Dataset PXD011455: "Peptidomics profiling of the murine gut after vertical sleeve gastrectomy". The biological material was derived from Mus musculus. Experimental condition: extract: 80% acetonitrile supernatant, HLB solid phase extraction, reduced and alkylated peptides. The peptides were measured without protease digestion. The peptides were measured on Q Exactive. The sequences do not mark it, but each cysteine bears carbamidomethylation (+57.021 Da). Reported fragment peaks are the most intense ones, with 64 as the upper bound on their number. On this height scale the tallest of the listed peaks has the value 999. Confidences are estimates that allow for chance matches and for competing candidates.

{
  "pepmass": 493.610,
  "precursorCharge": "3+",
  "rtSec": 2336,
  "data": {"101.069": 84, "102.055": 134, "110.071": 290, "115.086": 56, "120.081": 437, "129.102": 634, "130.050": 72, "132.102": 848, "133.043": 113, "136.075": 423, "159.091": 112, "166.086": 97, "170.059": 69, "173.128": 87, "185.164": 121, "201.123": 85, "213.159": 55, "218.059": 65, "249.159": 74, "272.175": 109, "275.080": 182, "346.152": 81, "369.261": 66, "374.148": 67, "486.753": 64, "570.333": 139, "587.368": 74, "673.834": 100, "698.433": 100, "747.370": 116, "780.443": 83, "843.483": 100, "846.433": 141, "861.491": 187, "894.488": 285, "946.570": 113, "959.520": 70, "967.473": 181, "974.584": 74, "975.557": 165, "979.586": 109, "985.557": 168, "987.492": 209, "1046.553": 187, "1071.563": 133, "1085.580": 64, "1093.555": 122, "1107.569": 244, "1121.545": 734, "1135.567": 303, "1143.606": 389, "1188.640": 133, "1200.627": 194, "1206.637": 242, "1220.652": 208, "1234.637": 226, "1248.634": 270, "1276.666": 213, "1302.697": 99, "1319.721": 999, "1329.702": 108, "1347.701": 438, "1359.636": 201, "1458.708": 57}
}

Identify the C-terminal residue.
L/I (leucine or isoleucine).

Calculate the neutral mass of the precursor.
It comes to 1477.808 Da, via (m/z − 1.00728) × 3.

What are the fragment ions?
132.102 (y(1) +L) | 213.159 (b(2) +VL) | 369.261 (b(3) +R) | 570.333 (b(5) +SN) | 698.433 (b(6) +K) | 861.491 (b(7) +Y) | 974.584 (b(8) +I) | 1248.634 (b(11) +CGG) | 1347.701 (b(12) +V) | 1093.555 (y(10)-NH3) | 843.483 (b(7)-H2O) | 1329.702 (b(12)-H2O) | 185.164 (a(2)) | 1220.652 (a(11)) | 1319.721 (a(12)) | 275.080 (int CGG) | 374.148 (int CGGV) | 133.043 (immonium C(cam)) | 136.075 (immonium Y)

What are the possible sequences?
1) VLRSNKYICGGVL - 0.99

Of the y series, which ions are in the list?
y1.

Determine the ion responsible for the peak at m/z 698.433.
m/z 698.433, ion b(6), the first 6 residues (VLRSNK), charge 1+.

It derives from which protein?
Kallikrein 1-related peptidase b27 (Klk1b27, Q9JM71), residues 42 to 54; it is shared, with other genes numbering 1.